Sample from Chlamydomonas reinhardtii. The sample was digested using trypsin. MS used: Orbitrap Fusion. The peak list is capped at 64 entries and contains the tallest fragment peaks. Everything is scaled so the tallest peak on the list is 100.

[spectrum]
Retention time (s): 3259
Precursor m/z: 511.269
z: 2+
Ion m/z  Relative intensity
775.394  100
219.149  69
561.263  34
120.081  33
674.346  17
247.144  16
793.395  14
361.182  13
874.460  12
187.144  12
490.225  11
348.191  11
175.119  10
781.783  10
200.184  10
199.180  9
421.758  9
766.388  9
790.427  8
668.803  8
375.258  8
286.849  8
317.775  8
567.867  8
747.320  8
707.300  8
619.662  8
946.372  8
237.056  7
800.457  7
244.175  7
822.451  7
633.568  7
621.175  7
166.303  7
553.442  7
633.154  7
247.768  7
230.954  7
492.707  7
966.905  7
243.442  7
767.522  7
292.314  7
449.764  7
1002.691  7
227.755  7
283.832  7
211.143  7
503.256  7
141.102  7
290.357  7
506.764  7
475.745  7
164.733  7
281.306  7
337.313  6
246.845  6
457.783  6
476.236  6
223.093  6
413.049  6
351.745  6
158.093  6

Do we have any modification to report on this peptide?
None to report.

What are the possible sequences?
1. FVTLAEGER	secure, 99%

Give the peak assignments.
y7: 775.394
a2: 219.149
y5: 561.263
F immonium: 120.081
y6: 674.346
b2: 247.144
y3: 361.182
y8: 874.460
y4: 490.225
b3: 348.191
y1: 175.119
y1-NH3: 158.093

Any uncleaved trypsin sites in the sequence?
The peptide contains none.